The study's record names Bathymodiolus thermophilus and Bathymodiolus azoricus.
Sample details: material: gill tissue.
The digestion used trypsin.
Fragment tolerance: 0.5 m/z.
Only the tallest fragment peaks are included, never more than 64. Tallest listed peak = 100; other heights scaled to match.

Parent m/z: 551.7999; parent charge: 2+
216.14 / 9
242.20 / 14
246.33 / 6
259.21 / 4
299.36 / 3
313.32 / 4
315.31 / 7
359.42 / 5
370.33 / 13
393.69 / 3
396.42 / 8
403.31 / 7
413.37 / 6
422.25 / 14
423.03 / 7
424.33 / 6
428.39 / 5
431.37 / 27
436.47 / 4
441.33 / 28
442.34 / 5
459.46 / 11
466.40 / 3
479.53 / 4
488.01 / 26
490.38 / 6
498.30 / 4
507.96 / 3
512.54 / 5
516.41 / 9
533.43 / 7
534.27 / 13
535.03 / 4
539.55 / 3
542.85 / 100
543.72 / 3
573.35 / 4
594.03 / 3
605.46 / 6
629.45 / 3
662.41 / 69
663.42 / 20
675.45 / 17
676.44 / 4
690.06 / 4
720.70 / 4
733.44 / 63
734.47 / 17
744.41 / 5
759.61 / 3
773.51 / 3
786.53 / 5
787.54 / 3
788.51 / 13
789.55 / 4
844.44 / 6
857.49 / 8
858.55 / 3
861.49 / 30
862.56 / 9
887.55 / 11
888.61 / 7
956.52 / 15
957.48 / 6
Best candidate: AGIQAGDMIVK - very strong, 99%
Mods: none
Theoretical neutral mass: 1101.5852 Da
Precursor error: +0.0 ppm
Share of listed intensity explained: 70%
Peak annotations:
216.14 / 9 "none"
242.20 / 14 "b3+"
246.33 / 6 "y2+"
259.21 / 4 "none"
299.36 / 3 "none"
313.32 / 4 "none"
315.31 / 7 "none"
359.42 / 5 "y3+"
370.33 / 13 "b4+"
393.69 / 3 "none"
396.42 / 8 "none"
403.31 / 7 "none"
413.37 / 6 "none"
422.25 / 14 "y8-H2O++"
423.03 / 7 "none"
424.33 / 6 "b5-NH3+"
428.39 / 5 "none"
431.37 / 27 "y8++"
436.47 / 4 "none"
441.33 / 28 "b5+"
442.34 / 5 "b5+ isotope"
459.46 / 11 "none"
466.40 / 3 "none"
479.53 / 4 "none"
488.01 / 26 "y9++"
490.38 / 6 "y4+"
498.30 / 4 "b6+"
507.96 / 3 "none"
512.54 / 5 "none"
516.41 / 9 "y10++"
533.43 / 7 "none"
534.27 / 13 "none"
535.03 / 4 "none"
539.55 / 3 "none"
542.85 / 100 "p-H2O++"
543.72 / 3 "none"
573.35 / 4 "none"
594.03 / 3 "none"
605.46 / 6 "y5+"
629.45 / 3 "none"
662.41 / 69 "y6+"
663.42 / 20 "y6+ isotope"
675.45 / 17 "none"
676.44 / 4 "none"
690.06 / 4 "none"
720.70 / 4 "none"
733.44 / 63 "y7+"
734.47 / 17 "y7+ isotope"
744.41 / 5 "b8+"
759.61 / 3 "none"
773.51 / 3 "none"
786.53 / 5 "none"
787.54 / 3 "none"
788.51 / 13 "none"
789.55 / 4 "none"
844.44 / 6 "y8-NH3+"
857.49 / 8 "b9+"
858.55 / 3 "b9+ isotope"
861.49 / 30 "y8+"
862.56 / 9 "y8+ isotope"
887.55 / 11 "none"
888.61 / 7 "none"
956.52 / 15 "b10+"
957.48 / 6 "none"